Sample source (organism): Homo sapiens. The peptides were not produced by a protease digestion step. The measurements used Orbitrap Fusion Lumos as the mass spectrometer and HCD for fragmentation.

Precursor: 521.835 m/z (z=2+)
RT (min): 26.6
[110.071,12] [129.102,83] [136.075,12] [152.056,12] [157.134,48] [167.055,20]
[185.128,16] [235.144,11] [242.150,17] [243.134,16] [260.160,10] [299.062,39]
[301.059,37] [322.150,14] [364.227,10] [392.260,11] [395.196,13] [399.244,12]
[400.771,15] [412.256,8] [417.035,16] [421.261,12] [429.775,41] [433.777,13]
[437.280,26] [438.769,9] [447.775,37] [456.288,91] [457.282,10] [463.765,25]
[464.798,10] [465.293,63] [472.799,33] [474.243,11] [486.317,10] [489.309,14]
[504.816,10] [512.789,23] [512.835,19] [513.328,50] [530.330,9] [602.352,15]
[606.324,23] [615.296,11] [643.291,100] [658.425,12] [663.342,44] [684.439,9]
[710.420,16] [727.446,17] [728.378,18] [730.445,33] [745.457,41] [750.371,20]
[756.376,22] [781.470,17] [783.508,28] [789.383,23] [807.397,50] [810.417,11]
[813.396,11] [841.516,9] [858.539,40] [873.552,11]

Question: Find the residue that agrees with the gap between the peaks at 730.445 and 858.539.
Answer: That is a gap of 128.094, so it matches lysine (K) (residue mass 128.095).

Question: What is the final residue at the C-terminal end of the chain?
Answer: Leucine or isoleucine, L/I.

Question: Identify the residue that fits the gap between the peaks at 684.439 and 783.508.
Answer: Subtraction gives 99.069, which matches the residue mass of valine (V) (99.068).

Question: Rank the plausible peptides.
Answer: ALKKKDVQL (99%)

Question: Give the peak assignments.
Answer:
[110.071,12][unknown] [129.102,83][unknown] [136.075,12][unknown] [152.056,12][unknown] [157.134,48][a2] [167.055,20][unknown]
[185.128,16][b2] [235.144,11][unknown] [242.150,17][y2-H2O] [243.134,16][y2-NH3] [260.160,10][y2] [299.062,39][unknown]
[301.059,37][unknown] [322.150,14][unknown] [364.227,10][unknown] [392.260,11][b7 2+] [395.196,13][unknown] [399.244,12][unknown]
[400.771,15][unknown] [412.256,8][unknown] [417.035,16][unknown] [421.261,12][y7-NH3 2+] [429.775,41][y7 2+] [433.777,13][unknown]
[437.280,26][unknown] [438.769,9][unknown] [447.775,37][b8-NH3 2+] [456.288,91][b8 2+] [457.282,10][unknown] [463.765,25][unknown]
[464.798,10][unknown] [465.293,63][unknown] [472.799,33][unknown] [474.243,11][unknown] [486.317,10][y8 2+] [489.309,14][unknown]
[504.816,10][unknown] [512.789,23][unknown] [512.835,19][p-H2O 2+] [513.328,50][unknown] [530.330,9][unknown] [602.352,15][y5]
[606.324,23][unknown] [615.296,11][unknown] [643.291,100][unknown] [658.425,12][unknown] [663.342,44][unknown] [684.439,9][b6]
[710.420,16][unknown] [727.446,17][unknown] [728.378,18][unknown] [730.445,33][y6] [745.457,41][unknown] [750.371,20][unknown]
[756.376,22][unknown] [781.470,17][unknown] [783.508,28][b7] [789.383,23][unknown] [807.397,50][unknown] [810.417,11][unknown]
[813.396,11][unknown] [841.516,9][y7-NH3] [858.539,40][y7] [873.552,11][unknown]

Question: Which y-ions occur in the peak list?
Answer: y2, y5, y6, y7 and y8.

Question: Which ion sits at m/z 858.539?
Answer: m/z 858.539 = y7; the last 7 residues (KKKDVQL), charge 1+.